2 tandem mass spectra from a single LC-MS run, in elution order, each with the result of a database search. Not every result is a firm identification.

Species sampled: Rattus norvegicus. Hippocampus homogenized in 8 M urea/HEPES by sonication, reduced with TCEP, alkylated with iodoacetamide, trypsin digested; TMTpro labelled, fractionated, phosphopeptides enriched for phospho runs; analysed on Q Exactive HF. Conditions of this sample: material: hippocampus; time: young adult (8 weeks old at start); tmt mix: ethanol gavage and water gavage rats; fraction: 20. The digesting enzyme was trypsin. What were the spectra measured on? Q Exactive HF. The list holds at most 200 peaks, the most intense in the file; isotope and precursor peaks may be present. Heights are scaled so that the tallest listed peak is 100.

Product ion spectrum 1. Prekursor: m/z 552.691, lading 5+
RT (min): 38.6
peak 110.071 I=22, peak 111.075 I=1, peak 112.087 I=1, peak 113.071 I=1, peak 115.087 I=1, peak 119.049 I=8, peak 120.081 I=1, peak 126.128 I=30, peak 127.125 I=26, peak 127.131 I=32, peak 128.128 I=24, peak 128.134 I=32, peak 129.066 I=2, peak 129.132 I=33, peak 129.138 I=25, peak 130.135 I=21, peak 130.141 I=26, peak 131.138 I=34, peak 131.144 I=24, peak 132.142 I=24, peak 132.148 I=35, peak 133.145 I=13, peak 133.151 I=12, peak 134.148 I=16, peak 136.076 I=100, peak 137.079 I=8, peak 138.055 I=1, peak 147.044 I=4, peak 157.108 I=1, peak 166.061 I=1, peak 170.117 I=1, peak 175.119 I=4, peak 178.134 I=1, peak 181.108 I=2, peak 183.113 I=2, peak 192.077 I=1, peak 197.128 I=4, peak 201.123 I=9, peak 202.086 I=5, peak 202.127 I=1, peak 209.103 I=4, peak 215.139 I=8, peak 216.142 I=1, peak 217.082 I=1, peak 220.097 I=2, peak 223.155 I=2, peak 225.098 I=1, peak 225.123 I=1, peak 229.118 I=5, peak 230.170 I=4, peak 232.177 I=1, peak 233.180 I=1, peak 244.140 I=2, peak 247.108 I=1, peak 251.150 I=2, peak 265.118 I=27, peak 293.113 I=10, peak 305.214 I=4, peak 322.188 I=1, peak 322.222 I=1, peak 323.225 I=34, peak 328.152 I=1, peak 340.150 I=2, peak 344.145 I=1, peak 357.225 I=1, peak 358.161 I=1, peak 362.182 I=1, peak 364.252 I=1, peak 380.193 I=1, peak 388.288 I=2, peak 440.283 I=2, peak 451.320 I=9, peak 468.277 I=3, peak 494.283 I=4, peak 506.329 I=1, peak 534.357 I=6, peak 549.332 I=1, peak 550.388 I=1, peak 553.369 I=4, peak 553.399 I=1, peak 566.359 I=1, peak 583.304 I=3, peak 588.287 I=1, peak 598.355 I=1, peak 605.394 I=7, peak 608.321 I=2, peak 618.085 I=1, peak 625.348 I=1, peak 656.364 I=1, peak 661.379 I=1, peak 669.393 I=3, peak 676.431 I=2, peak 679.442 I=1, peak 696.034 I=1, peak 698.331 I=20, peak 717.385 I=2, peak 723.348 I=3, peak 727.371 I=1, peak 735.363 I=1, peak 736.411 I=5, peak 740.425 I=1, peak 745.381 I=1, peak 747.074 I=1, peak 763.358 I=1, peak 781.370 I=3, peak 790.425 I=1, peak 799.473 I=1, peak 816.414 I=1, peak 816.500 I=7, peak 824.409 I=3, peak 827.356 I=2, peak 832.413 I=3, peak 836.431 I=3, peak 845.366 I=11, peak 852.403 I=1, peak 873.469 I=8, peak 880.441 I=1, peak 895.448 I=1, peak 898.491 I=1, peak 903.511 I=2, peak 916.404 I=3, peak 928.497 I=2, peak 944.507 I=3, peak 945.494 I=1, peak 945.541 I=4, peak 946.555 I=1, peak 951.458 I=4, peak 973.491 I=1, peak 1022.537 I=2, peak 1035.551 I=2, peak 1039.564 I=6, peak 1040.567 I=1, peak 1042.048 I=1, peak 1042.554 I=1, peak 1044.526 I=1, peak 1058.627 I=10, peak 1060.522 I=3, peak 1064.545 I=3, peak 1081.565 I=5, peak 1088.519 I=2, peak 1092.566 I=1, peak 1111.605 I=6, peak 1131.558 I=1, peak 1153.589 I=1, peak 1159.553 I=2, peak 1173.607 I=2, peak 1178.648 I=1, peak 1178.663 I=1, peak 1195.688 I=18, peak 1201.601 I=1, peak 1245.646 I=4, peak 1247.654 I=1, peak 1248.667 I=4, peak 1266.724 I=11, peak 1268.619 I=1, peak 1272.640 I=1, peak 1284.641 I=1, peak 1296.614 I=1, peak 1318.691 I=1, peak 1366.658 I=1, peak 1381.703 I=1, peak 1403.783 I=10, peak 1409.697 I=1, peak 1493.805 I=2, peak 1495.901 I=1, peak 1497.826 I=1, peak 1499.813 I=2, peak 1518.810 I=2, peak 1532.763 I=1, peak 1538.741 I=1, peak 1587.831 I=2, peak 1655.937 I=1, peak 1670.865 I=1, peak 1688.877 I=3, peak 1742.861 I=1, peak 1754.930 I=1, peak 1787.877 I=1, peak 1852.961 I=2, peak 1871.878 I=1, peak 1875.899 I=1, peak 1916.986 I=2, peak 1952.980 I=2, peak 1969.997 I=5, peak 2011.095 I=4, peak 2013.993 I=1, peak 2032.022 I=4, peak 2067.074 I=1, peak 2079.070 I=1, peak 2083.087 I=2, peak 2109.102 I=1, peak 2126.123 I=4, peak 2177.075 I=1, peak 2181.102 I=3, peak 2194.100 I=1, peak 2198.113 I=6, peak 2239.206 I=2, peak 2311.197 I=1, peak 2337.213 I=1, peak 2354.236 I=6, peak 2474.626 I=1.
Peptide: not identified

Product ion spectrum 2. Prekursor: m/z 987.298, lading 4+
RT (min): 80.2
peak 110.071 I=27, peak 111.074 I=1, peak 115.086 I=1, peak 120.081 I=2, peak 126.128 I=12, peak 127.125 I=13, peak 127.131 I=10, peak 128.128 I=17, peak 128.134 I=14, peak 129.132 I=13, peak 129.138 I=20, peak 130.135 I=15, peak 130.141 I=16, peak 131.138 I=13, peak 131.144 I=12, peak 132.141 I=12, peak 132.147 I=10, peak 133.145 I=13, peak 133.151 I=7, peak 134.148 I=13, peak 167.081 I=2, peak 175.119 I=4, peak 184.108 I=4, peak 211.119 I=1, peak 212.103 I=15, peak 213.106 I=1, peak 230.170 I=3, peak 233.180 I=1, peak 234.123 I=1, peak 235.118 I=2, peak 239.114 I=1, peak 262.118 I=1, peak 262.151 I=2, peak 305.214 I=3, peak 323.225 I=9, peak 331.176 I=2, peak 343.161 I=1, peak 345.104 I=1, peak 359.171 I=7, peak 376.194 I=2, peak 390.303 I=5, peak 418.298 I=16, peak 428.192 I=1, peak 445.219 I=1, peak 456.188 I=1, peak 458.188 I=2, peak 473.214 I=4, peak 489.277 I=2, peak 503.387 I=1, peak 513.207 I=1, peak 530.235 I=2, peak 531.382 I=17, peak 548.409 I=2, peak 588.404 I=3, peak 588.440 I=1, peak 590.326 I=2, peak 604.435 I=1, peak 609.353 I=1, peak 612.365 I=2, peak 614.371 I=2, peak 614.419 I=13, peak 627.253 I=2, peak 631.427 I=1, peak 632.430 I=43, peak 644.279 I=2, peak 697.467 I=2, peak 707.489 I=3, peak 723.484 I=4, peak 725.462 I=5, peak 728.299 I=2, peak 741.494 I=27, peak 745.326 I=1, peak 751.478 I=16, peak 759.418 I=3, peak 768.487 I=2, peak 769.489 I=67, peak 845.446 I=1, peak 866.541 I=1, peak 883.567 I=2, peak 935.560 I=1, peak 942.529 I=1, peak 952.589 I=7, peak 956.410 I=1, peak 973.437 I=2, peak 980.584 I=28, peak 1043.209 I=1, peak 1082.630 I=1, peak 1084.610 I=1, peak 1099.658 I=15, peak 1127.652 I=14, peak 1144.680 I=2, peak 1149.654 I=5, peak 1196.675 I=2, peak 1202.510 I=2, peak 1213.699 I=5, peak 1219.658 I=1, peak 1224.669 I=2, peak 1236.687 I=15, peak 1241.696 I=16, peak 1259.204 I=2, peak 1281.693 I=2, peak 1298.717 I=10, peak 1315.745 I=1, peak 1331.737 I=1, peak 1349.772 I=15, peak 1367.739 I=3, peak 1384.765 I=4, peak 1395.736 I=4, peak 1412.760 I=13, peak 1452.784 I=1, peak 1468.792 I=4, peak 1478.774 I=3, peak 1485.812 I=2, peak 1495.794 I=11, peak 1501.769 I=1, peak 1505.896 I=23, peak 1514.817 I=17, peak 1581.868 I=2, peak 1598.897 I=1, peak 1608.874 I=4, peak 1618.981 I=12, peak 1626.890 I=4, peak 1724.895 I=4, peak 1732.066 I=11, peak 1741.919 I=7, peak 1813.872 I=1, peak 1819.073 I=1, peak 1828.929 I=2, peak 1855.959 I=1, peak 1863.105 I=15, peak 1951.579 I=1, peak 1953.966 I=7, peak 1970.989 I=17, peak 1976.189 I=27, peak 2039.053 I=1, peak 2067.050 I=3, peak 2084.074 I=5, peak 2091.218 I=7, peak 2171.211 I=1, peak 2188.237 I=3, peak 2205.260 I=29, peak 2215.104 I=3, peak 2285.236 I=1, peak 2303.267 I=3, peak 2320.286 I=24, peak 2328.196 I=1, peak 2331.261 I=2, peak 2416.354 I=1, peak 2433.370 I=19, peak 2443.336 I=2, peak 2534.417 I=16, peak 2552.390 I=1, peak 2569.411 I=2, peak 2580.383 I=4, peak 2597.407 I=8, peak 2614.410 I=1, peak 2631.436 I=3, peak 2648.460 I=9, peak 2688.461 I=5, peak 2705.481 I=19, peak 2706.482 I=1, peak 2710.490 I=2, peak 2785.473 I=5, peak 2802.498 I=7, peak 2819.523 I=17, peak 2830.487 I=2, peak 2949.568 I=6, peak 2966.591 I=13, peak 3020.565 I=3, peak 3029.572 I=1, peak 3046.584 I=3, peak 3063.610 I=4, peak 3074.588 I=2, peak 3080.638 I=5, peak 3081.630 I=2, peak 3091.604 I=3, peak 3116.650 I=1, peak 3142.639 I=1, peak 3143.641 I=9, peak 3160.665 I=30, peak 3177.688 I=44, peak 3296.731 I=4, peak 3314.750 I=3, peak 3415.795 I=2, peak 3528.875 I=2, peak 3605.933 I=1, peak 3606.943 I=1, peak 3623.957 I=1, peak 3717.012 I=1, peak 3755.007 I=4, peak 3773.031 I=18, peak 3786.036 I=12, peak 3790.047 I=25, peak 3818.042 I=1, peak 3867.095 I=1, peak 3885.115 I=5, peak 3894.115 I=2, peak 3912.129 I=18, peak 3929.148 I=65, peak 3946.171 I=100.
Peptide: unidentified